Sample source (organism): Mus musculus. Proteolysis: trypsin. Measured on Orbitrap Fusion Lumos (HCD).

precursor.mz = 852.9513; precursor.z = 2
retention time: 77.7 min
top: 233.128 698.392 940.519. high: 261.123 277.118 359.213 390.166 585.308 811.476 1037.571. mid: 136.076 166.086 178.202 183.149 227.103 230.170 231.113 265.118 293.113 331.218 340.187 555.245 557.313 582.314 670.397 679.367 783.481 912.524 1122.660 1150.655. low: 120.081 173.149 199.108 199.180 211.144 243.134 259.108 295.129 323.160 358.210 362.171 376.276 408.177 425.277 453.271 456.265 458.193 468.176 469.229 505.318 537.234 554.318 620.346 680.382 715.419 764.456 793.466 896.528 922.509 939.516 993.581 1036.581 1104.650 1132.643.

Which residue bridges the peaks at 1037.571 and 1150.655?
Measured gap 113.084 versus residue mass 113.084: a match to leucine or isoleucine (L/I).

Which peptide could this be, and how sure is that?
(+229.16)-EPELLEPIPYEF, 0.99

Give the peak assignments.
immonium F: 120.08
immonium Y: 136.08
y1: 166.09
int(PI-CO): 183.15
int(PE-CO): 199.11
int(PI): 211.14
int(PE): 227.10
whole tag: 230.17
int(PY-CO): 233.13
int(EL): 243.13
int(PY): 261.12
int(YE-CO): 265.12
y2-H2O: 277.12
int(YE): 293.11
y2: 295.13
a1: 331.22
int(PEL): 340.19
b1: 359.21
int(PYE): 390.17
int(PELL): 453.27
b2: 456.27
y3: 458.19
y4-H2O: 537.23
y4: 555.25
a3: 557.31
int(PELLE): 582.31
b3: 585.31
a4: 670.40
int(PELLEP): 679.37
b4-H2O: 680.38
b4: 698.39
a5: 783.48
b5-H2O: 793.47
b5: 811.48
a6: 912.52
b6-H2O: 922.51
b6: 940.52
b7: 1037.57
a8: 1122.66
b8-H2O: 1132.64
b8: 1150.66

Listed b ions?
b1, b2, b3, b4, b5, b6, b7 and b8.

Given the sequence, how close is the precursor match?
Using the theoretical m/z of 852.9503, one obtains an error of +1.1 ppm.

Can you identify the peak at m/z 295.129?
m/z: 295.129 | Ion: y2 | Description: the last 2 residues (EF), charge 1+

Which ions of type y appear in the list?
y1, y2, y3 and y4.